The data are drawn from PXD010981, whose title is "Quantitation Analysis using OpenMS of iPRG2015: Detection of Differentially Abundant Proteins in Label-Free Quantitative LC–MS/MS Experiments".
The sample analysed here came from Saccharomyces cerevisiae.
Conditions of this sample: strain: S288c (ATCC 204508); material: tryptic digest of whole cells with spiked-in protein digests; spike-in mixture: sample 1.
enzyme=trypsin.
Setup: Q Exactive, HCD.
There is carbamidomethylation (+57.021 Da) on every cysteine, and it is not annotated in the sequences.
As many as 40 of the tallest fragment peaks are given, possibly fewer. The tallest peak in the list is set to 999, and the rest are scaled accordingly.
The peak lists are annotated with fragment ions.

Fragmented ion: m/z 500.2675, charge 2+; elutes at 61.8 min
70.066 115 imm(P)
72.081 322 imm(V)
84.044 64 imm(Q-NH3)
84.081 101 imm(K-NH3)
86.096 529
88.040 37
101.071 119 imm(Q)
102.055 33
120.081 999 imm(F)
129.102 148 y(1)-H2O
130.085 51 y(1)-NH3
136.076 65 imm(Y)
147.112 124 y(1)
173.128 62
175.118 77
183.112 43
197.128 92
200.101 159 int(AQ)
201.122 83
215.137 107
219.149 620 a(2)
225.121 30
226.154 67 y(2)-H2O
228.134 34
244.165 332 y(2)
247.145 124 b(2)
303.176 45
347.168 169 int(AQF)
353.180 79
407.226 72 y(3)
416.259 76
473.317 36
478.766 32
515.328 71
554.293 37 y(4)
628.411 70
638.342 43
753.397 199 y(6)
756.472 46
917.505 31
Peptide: FVAQFYPK
Estimated probability: 99%
Chemical formula: C51H70N10O11 | Share of listed intensity explained: 70% | Backbone bonds with an ion: 5 of 7 | Protein match: 18S rRNA (guanine(1575)-N(7))-methyltransferase (BUD23, P25627) | Measured neutral mass: 998.520 Da